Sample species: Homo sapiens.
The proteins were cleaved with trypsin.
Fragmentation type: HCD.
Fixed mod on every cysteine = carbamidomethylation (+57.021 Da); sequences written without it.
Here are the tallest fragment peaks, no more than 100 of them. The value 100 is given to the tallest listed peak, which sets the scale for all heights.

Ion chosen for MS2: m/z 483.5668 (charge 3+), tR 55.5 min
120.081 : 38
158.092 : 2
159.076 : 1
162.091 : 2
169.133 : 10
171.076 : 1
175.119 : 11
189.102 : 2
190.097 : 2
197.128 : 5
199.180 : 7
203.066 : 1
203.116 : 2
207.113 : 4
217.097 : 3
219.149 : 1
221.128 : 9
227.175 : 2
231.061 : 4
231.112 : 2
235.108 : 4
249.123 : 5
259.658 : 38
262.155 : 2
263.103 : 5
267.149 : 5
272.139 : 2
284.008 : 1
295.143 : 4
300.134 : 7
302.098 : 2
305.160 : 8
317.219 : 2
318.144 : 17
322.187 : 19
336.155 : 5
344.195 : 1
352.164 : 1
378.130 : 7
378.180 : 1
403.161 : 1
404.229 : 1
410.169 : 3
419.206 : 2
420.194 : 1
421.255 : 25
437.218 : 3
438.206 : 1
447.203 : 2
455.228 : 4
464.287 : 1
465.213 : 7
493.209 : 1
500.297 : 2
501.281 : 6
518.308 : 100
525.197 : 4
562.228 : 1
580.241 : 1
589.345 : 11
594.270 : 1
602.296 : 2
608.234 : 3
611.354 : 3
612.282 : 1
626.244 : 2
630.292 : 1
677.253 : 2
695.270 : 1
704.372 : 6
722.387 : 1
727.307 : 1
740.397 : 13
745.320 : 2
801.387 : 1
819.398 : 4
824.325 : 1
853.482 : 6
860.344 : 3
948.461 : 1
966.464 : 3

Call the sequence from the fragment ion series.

From precursor m/z 483.5668 and charge 3+, the neutral mass comes to 1447.679 Da.

y ladder (C-terminus first), start = water + proton (19.018):
y1 175.119: +156.101 = R
y2 322.187: +147.068 = F
y3 421.255: +99.068 = V
y4 518.308: +97.053 = P
y5 589.345: +71.037 = A
y6 704.372: +115.027 = D
y7 819.398: +115.026 = D
y8 966.464: +147.066 = F
MH+ - last y ion: 482.22 = unidentified residues

b series read N-terminus first; origin at a proton (1.007):
b2 235.108: +234.101 = a gap, perhaps A + Y, or F + S, or H + P
b3 336.155: +101.047 = T
b5 630.292: +294.137 = tentatively F + F
b6 745.320: +115.028 = D
b7 860.344: +115.024 = D

b 336.155 plus y 966.464 differs from the neutral mass plus two protons by 147.07 = F

Reading, N- to C-terminus: <234.101>TFFDDAPVFR (unresolved stretches are given as masses).

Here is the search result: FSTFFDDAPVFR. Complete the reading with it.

Gap 234.101 -> FS (234.100)
The whole peptide comes to 1447.677 Da, against 1447.679 measured.

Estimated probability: 99%
Matched peaks: {"175.119": "y1", "322.187": "y2", "421.255": "y3", "518.308": "y4", "259.658": "y4++", "589.345": "y5", "704.372": "y6", "819.398": "y7", "966.464": "y8", "235.108": "b2", "336.155": "b3", "630.292": "b5", "745.320": "b6", "860.344": "b7", "158.092": "y1-NH3", "305.160": "y2-NH3", "404.229": "y3-NH3", "500.297": "y4-H2O", "501.281": "y4-NH3", "801.387": "y7-H2O", "948.461": "y8-H2O", "217.097": "b2-H2O", "318.144": "b3-H2O", "465.213": "b4-H2O", "612.282": "b5-H2O", "727.307": "b6-H2O", "207.113": "a2", "602.296": "a5", "169.133": "internal PV-CO", "197.128": "internal PV", "203.066": "internal DD-CO", "221.128": "internal TF-CO", "231.061": "internal DD", "231.112": "internal TF-H2O", "249.123": "internal TF", "263.103": "internal FD", "267.149": "internal FF-CO", "295.143": "internal FF", "302.098": "internal DDA", "344.195": "internal PVF", "378.130": "internal FDD", "410.169": "internal FFD", "525.197": "internal FFDD", "120.081": "imm(F)"}